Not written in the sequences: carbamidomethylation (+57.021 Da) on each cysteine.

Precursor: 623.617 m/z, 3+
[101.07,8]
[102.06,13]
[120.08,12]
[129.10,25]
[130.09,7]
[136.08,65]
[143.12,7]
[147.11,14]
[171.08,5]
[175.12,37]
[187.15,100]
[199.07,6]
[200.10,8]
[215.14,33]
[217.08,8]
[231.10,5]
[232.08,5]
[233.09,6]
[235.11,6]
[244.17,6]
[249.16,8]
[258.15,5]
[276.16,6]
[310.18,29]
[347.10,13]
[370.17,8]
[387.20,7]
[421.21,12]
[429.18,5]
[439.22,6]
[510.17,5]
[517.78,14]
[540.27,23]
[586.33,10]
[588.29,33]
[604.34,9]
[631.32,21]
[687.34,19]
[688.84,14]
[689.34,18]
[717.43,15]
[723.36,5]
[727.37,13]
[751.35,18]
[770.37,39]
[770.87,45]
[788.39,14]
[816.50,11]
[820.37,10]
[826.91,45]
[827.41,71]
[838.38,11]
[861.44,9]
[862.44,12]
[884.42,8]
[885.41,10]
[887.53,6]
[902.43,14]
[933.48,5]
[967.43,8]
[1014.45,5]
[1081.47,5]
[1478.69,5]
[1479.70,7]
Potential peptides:
1) KLCADYSENTFTEYK (confidence 0.99)
Modified residues: only the fixed ones; Molecular formula: C82H121N19O29S; Monoisotopic mass: 1867.8298 Da; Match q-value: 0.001; From protein: Vitamin D-binding protein (GC, A0A6J2DNB7); Residues: 419-433; Organism: Zalophus californianus; Observed mass: 1867.829 Da; Specificity: one end was not made by the enzyme
What each peak is: {"102.06": "imm(E)", "120.08": "imm(F)", "129.10": "y1-H2O", "130.09": "y1-NH3", "136.08": "imm(Y)", "147.11": "y1", "310.18": "y2", "347.10": "int. CAD", "421.21": "y3-H2O", "439.22": "y3", "510.17": "int. CADY", "540.27": "y4", "588.29": "b5", "687.34": "y5", "751.35": "b6", "770.37": "y6-H2O", "788.39": "y6", "820.37": "b7-H2O", "838.38": "b7", "884.42": "y7-H2O", "902.43": "y7", "967.43": "b8", "1014.45": "y8-NH3", "1081.47": "b9"}

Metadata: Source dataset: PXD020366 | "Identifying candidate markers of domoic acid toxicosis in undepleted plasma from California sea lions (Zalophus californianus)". Sample: Zalophus californianus. Sample details: material: plasma, undepleted. The sample was digested using trypsin. MS used: Orbitrap Fusion Lumos.